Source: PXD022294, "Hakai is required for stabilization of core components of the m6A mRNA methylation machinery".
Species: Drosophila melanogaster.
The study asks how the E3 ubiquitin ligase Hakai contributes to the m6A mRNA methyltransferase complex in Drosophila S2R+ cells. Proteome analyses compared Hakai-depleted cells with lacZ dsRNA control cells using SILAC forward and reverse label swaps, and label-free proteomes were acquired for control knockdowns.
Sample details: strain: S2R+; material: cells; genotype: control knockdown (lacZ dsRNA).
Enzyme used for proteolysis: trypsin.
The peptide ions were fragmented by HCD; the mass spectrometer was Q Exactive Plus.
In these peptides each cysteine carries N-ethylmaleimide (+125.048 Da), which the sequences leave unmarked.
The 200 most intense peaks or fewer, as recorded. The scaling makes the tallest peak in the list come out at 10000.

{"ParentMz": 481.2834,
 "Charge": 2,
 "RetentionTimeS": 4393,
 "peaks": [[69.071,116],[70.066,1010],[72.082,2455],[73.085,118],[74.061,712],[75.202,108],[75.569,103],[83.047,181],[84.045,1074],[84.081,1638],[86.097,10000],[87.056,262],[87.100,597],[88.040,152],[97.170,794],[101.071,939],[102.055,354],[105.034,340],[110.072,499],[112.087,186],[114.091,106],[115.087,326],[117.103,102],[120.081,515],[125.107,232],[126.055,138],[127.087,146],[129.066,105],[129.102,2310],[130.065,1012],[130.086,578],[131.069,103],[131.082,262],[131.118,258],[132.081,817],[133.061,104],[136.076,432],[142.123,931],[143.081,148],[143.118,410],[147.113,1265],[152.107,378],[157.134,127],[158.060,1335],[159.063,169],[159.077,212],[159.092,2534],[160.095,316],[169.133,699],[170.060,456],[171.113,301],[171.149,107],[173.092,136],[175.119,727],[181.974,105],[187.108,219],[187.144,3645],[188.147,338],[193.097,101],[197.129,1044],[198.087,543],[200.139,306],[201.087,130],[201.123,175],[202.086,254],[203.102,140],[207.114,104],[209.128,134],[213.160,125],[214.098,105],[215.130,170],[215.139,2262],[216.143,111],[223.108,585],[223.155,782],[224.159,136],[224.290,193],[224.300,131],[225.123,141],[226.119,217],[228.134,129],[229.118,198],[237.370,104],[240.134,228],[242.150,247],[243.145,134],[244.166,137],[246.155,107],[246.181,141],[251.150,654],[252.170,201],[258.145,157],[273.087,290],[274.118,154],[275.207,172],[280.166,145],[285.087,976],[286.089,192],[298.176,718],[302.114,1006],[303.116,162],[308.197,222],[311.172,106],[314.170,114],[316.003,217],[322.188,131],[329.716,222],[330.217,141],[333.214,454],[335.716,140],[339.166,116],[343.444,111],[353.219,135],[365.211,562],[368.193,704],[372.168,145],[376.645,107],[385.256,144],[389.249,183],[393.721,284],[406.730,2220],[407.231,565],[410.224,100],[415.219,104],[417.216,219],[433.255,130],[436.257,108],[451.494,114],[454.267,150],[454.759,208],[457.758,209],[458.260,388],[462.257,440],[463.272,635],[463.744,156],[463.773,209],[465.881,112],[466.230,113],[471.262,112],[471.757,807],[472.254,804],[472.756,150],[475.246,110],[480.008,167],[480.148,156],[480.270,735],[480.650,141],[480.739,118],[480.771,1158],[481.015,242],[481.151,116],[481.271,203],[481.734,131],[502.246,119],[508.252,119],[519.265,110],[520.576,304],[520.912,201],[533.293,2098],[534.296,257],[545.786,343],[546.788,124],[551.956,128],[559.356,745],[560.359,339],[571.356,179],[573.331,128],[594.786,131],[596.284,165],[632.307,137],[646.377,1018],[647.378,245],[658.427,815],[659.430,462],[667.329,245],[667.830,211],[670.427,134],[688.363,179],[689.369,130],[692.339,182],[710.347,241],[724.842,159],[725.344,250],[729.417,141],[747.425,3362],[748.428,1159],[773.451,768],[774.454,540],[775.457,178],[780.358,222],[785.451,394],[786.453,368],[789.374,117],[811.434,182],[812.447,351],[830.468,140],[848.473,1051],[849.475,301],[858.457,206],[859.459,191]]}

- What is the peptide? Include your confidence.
  1. LTTIAESVK: 99%

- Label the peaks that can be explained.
  147.113 (y1), 246.181 (y2), 333.214 (y3), 462.257 (y4), 533.293 (y5), 646.377 (y6), 747.425 (y7), 848.473 (y8), 215.139 (b2), 129.102 (y1-H2O), 130.086 (y1-NH3), 258.145 (y5-H2O 2+), 729.417 (y7-H2O), 365.211 (y7-H2O 2+), 830.468 (y8-H2O), 197.129 (b2-H2O), 298.176 (b3-H2O), 187.144 (a2), 173.092 (int. AE-CO), 187.108 (int. SV), 201.087 (int. AE), 203.102 (int. TT), 314.170 (int. IAE), 415.219 (int. TIAE), 72.082 (immonium V), 74.061 (immonium T), 84.045 (immonium E-H2O), 84.081 (immonium K-NH3), 86.097 (immonium L/I), 102.055 (immonium E), 73.085 (immonium V isotope), 87.100 (immonium L/I isotope), 188.147 (a2 isotope), 216.143 (b2 isotope), 534.296 (y5 isotope), 647.378 (y6 isotope), 748.428 (y7 isotope), 849.475 (y8 isotope)

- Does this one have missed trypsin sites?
  Zero.

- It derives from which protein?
  Phosphoinositide 3-kinase (Pi3K68D, Q9VTN5), residues 1247 to 1255.

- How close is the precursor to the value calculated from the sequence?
  By calculation the m/z is 481.2819, which means an error of +3.2 ppm.